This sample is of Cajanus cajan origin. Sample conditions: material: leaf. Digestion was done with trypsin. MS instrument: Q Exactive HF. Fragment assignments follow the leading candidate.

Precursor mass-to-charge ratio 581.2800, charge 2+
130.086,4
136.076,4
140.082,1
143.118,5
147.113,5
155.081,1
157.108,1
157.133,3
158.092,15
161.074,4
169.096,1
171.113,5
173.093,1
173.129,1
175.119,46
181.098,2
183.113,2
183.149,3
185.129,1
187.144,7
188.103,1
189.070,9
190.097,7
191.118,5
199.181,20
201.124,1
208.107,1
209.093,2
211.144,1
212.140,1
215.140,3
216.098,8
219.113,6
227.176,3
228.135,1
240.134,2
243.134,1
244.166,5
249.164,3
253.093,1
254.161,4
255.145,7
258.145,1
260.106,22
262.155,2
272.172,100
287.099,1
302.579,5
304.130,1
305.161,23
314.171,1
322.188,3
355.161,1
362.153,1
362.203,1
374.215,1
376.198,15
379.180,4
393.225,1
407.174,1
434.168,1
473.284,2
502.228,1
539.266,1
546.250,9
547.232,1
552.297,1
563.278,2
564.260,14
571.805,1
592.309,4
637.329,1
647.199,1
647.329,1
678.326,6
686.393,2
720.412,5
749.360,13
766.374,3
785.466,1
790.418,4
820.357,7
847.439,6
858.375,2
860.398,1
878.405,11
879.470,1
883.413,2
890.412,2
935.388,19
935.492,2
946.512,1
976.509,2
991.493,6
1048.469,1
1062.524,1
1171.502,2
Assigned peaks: 157.108 (y1-H2O), 158.092 (y1-NH3), 175.119 (y1), 199.181 (a2), 227.176 (b2), 254.161 (y2-H2O), 255.145 (y2-NH3), 272.172 (y2), 287.099 (DGN internal), 434.168 (DGNF internal), 502.228 (y4), 820.357 (y7), 935.388 (y8), 1048.469 (y9)
Sequence: IIDGNFDDPR
Assignment confidence: 99%
Modified residues: none; Molecular formula: C50H76N14O18; Theoretical neutral mass: 1160.5462 Da; Explained intensity: 43%; From protein: Uridine-cytidine kinase C (KK1_002994, A0A151SPK0); Position in protein: 105-114; Order taken from the database: G4-F6